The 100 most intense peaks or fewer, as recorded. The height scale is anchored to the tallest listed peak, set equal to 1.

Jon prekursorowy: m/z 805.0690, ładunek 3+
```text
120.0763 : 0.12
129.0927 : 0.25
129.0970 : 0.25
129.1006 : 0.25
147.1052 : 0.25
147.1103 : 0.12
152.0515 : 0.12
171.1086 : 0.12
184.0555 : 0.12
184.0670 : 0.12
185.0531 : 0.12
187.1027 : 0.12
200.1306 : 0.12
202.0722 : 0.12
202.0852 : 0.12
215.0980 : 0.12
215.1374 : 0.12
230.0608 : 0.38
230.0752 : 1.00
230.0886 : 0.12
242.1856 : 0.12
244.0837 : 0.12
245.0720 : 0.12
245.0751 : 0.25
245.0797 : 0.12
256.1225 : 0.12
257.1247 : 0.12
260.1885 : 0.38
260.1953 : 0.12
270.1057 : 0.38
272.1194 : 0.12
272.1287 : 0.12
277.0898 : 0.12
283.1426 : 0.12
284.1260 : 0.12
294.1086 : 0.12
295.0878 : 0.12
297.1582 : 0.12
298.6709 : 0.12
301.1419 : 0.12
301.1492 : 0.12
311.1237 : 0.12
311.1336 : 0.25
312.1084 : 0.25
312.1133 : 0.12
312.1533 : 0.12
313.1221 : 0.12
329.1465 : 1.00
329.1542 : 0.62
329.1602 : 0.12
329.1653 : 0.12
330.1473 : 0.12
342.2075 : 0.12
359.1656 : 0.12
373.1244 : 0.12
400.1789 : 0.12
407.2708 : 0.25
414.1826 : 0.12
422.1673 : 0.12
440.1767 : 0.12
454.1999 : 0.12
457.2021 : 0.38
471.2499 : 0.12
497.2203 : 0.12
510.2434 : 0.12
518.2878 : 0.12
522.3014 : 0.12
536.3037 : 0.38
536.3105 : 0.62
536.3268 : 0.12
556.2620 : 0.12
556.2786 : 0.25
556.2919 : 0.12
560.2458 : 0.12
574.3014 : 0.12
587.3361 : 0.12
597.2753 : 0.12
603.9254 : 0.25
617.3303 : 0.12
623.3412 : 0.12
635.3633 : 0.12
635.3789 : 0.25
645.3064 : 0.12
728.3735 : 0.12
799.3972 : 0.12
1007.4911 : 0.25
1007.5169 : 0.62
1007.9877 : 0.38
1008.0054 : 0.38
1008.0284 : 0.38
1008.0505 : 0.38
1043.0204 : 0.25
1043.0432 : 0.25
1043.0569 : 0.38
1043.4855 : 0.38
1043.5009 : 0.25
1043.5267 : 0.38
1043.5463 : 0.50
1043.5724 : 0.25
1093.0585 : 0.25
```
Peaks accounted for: y1 at 147.11 | y2 at 260.20 | y3 at 407.27 | y4 at 536.31 | y5 at 635.38 | y17²⁺ at 1007.49 | y18²⁺ at 1043.02 | b2 at 230.08 | b3 at 329.15 | b4 at 400.18 | b5 at 457.20 | b6 at 556.28 | y1-H2O at 129.10 | y2-H2O at 242.19 | y4-H2O at 518.29 | y8-NH3 at 1007.52 | b3-H2O at 311.13 | b3-NH3 at 312.11 | b5-NH3 at 440.18 | a2 at 202.09 | a3 at 301.15 | p-NH3³⁺ at 799.40 | y17²⁺ 13C at 1007.99
Best hit: NDVAGVDEAKQDFM(ox)EIVEFLK
Match confidence: confident
Calculated monoisotopic mass: 2412.1519 Da
Share of listed intensity explained: 33%
Bonds covered: 10 of 20
Protein's organism: Chlamydomonas reinhardtii
Peptide ends: one end was not made by the enzyme
Order taken from the database: N1-D2, D7-I16

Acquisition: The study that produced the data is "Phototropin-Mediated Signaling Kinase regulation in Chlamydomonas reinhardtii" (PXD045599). The analysed material came from Chlamydomonas reinhardtii. Digestion: trypsin. MS instrument: TripleTOF 5600.